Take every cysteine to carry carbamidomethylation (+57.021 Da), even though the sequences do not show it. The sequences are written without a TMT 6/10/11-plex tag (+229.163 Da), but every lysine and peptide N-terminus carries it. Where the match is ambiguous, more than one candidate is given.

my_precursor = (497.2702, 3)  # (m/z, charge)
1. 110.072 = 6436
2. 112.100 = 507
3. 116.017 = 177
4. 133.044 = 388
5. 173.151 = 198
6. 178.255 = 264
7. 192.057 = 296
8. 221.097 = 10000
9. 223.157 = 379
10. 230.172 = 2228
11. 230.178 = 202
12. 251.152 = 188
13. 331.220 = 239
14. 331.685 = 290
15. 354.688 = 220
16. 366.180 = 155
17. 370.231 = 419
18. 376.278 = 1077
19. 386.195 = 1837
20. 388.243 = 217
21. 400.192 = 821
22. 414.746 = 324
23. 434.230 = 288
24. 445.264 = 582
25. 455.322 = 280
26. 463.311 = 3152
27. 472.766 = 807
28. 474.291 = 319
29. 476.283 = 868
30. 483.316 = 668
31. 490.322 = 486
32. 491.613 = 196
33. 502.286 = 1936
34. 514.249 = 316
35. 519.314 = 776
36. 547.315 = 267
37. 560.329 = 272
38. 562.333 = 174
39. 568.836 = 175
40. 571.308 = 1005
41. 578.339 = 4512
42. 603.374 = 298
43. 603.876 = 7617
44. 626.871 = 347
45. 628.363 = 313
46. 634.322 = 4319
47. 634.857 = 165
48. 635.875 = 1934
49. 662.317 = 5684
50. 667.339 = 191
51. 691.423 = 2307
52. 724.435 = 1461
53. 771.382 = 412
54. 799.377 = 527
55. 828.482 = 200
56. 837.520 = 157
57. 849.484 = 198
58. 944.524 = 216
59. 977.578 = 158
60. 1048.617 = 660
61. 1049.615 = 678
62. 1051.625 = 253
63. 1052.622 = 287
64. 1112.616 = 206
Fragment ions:
376.28: y1 +K
463.31: y2 +S
578.34: y3 +D
691.42: y4 +L
828.48: y5 +H
414.75: y5^2
331.22: b1 +T
388.24: b2 +G
445.26: b3 +G
502.29: b4 +G
662.32: b5 +C
799.38: b6 +H
400.19: b6^2
514.25: b8^2 +LD
223.16: y2-H2O^2
560.33: y3-H2O
370.23: b2-H2O
474.29: a4
634.32: a5
771.38: a6
251.15: internal HL
366.18: internal HLD
110.07: H immonium
133.04: C(cam) immonium
230.17: intact tag
Candidate peptides:
1. TGGGCHLDSK, probability 99%
Molecular formula: C56[13C]8H106N16[15N]2O20S
Precursor mass error: +8.5 ppm
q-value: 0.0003
From protein: Hydrogenase accessory protein HypB (Dhaf_4943, B8G0K0)
Neutral mass: 1488.789 Da
Specificity: one end was not made by the enzyme

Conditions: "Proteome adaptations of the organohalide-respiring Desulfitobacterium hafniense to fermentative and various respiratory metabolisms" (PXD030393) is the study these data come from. The sample was prepared from Desulfitobacterium hafniense DCB-2. Recorded for this sample: strain: DCB-2; material: cells; extract: OFF-Gel peptide fraction; fraction: 09. The enzyme used for digestion was trypsin. Instrument = Orbitrap Fusion Lumos; fragmentation = HCD.